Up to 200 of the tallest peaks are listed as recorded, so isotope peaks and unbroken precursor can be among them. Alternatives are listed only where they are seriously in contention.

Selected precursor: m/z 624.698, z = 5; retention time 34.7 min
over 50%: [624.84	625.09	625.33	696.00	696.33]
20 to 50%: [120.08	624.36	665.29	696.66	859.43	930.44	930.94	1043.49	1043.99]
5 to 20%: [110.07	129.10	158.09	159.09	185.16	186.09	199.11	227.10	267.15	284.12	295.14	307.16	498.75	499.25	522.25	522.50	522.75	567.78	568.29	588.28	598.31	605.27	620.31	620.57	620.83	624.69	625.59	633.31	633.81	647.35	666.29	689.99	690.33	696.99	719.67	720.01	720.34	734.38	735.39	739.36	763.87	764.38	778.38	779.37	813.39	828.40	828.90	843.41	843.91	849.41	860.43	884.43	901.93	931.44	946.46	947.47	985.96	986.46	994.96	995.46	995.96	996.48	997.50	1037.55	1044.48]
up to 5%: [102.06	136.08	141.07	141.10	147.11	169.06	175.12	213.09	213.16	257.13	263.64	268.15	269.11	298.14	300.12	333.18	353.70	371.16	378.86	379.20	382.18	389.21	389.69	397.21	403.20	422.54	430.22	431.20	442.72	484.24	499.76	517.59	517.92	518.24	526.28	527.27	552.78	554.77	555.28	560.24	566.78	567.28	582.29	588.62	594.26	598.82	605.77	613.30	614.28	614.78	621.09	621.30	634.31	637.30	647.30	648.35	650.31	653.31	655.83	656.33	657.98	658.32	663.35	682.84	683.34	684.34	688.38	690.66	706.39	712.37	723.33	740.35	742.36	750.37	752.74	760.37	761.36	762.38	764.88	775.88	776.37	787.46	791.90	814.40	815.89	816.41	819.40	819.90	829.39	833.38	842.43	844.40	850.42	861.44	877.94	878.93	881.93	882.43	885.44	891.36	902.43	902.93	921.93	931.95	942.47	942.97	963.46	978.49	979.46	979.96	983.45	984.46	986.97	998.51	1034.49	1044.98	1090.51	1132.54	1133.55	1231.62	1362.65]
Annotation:
m/z 147.11: y1 +K
m/z 333.18: y3 +GE
m/z 647.35: y5 +WK
m/z 762.38: y6 +D
m/z 859.43: y7 +P
m/z 430.22: y7^2
m/z 996.48: y8 +H
m/z 498.75: y8^2
m/z 598.31: y10^2 +AK
m/z 655.83: y11^2 +D
m/z 712.37: y12^2 +L
m/z 763.87: y13^2 +C
m/z 828.40: y14^2 +E
m/z 901.93: y15^2 +F
m/z 930.44: y16^2 +G
m/z 994.96: y17^2 +E
m/z 1043.49: y18^2 +P
m/z 696.00: y18^3
m/z 719.67: y19^3 +A
m/z 295.14: b2 +FF
m/z 382.18: b3 +S
m/z 594.26: b5 +PD
m/z 665.29: b6 +A
m/z 778.38: b7 +L
m/z 849.41: b8 +A
m/z 963.46: b9 +N
m/z 1034.49: b10 +A
m/z 129.10: y1-H2O
m/z 978.49: y8-H2O
m/z 979.46: y8-NH3
m/z 819.40: y14-H2O^2
m/z 921.93: y16-NH3^2
m/z 985.96: y17-H2O^2
m/z 760.37: b7-H2O
m/z 267.15: a2
m/z 637.30: a6
m/z 621.09: prec-H2O^5
m/z 621.30: prec-NH3^5
m/z 158.09: internal-AN-CO
m/z 186.09: internal-AN
m/z 199.11: internal-PE-CO
m/z 213.09: internal-PD
m/z 227.10: internal-PE
m/z 257.13: internal-ANA
m/z 284.12: internal-PDA
m/z 300.12: internal-SPD
m/z 371.16: internal-SPDA
m/z 397.21: internal-PDAL
m/z 560.24: internal-PEGFE
m/z 582.29: internal-PDALAN
m/z 102.06: imm E
m/z 110.07: imm H
m/z 120.08: imm F
m/z 159.09: imm W
m/z 268.15: a2+i
m/z 499.25: y8^2+i
m/z 499.76: y8^2+2i
m/z 598.82: y10^2+i
m/z 648.35: y5+i
m/z 656.33: y11^2+i
m/z 666.29: b6+i
m/z 696.33: y18^3+i
m/z 696.66: y18^3+2i
m/z 696.99: y18^3+3i
m/z 720.01: y19^3+i
m/z 720.34: y19^3+2i
m/z 764.38: y13^2+i
m/z 764.88: y13^2+2i
m/z 819.90: y14-H2O^2+i
m/z 828.90: y14^2+i
m/z 860.43: y7+i
m/z 902.43: y15^2+i
m/z 902.93: y15^2+2i
m/z 930.94: y16^2+i
m/z 931.44: y16^2+2i
m/z 931.95: y16^2+3i
m/z 986.46: y17-H2O^2+i
m/z 986.97: y17-H2O^2+2i
m/z 995.46: y17^2+i
m/z 995.96: y17^2+2i
m/z 1043.99: y18^2+i
Call: FFSPDALANAPEGFECLDAKHPDWKGEK
Confidence: 99%
Alternative assignments: none close
Chemical formula: C142H203N35O43S | Theoretical neutral mass: 3118.4495 Da | Share of listed intensity explained: 49% | Cleavages seen: 22 of 27 | Measured neutral mass: 3118.454 Da | Stretches of unproven order: P4-D5, A19-K20, W24-K25, G26-E27
Another precursor seems to contribute: TLREYAPDWVMHLAAESHVDR, charge 4, m/z 624.81; its peaks: y1 175.12, y3 389.21, y4 526.28, b5 663.35, b6 734.38, y7 813.39, y8 884.43, b8 946.46, y9 997.50, b9 1132.54, b11 1362.65

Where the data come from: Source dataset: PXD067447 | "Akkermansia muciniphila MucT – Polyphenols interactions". The specimen is from Akkermansia muciniphila ATCC BAA-835. Recorded for this sample: strain: MucT (ATCC BAA-835); material: cells; medium: basal medium; treatment: vehicle control; time: 21 h. Protease: trypsin. Measured on Orbitrap Exploris 480 (HCD).